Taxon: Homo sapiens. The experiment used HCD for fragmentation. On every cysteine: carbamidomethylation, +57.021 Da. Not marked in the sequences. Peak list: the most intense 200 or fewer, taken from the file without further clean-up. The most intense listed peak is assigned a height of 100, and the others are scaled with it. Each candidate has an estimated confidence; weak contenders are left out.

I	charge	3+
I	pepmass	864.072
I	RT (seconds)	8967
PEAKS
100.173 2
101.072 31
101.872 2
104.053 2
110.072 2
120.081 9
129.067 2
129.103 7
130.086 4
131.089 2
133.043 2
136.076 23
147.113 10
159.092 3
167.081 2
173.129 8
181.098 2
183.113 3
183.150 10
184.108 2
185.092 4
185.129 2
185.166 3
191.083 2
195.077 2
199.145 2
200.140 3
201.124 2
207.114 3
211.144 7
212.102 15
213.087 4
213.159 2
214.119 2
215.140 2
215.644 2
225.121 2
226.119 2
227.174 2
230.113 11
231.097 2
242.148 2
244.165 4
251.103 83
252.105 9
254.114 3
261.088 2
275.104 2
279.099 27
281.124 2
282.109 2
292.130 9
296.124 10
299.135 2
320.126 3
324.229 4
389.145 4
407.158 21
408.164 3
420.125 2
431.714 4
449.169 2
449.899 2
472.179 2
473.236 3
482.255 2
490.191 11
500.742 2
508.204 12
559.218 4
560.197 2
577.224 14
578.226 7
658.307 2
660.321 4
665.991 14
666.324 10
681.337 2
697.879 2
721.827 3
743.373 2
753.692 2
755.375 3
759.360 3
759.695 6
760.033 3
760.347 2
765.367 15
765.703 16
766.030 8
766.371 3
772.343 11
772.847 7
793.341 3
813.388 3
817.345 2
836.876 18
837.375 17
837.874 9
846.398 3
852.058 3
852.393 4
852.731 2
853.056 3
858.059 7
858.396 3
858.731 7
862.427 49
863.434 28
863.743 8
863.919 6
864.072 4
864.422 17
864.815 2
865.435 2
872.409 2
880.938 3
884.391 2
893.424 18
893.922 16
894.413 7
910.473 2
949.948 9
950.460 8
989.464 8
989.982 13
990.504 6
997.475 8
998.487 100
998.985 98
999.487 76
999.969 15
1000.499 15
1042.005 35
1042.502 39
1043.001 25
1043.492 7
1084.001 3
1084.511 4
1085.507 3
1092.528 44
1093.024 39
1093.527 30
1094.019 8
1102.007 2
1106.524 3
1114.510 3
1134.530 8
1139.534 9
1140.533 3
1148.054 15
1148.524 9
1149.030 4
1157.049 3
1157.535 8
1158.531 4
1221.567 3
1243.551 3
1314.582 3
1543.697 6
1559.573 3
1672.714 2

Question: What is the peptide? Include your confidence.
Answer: DYQTSPLLETQAEDHPPRLYGC (prob. 0.99)

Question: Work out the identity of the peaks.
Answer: Q immonium 101.07 | H immonium 110.07 | C(cam) immonium 133.04 | Y immonium 136.08 | internal SP-H2O 167.08 | internal PL-CO 183.15 | internal SP 185.09 | internal PL 211.14 | internal QT-H2O 212.10 | internal ET-H2O 213.09 | internal LL 227.17 | internal QT 230.11 | internal ET 231.10 | a2 251.10 | a2 isotope 252.11 | b2-H2O 261.09 | b2 279.10 | internal YQ 292.13 | internal PLL 324.23 | b3-H2O 389.15 | b3 407.16 | b3 isotope 408.16 | y7++ 431.71 | b4-H2O 490.19 | b4 508.20 | b5-H2O 577.22 | b5-H2O isotope 578.23 | y12++ 721.83 | y6 765.37 | y6 isotope 766.37 | y13++ 772.34 | y13++ isotope 772.85 | y14++ 836.88 | y14++ isotope 837.38 | y14++ 2nd isotope 837.87 | prec-H2O+++ 858.06 | prec-H2O+++ isotope 858.40 | prec-H2O+++ 2nd isotope 858.73 | y7 862.43 | y7 isotope 863.43 | prec+++ 864.07 | y15++ 893.42 | y15++ isotope 893.92 | y16++ 949.95 | y17-H2O++ 989.46 | y17-NH3++ 989.98 | y17++ 998.49 | y17++ isotope 998.99 | y17++ 2nd isotope 999.49 | y18++ 1042.01 | y18++ isotope 1042.50 | y18++ 2nd isotope 1043.00 | y19-NH3++ 1084.00 | y19-NH3++ isotope 1084.51 | y19++ 1092.53 | y19++ isotope 1093.02 | y19++ 2nd isotope 1093.53 | y9 1114.51 | y20-NH3++ 1148.05 | y10 1243.55 | y11 1314.58 | y13 1543.70 | y14 1672.71

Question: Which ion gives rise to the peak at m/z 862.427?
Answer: What appears at m/z 862.427 is y7, namely the last 7 residues (PPRLYGC), charge 1+.

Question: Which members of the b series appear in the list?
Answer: b2, b3 and b4.

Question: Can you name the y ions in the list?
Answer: y6, y7, y9, y10, y11, y12, y13, y14, y15, y16, y17, y18 and y19.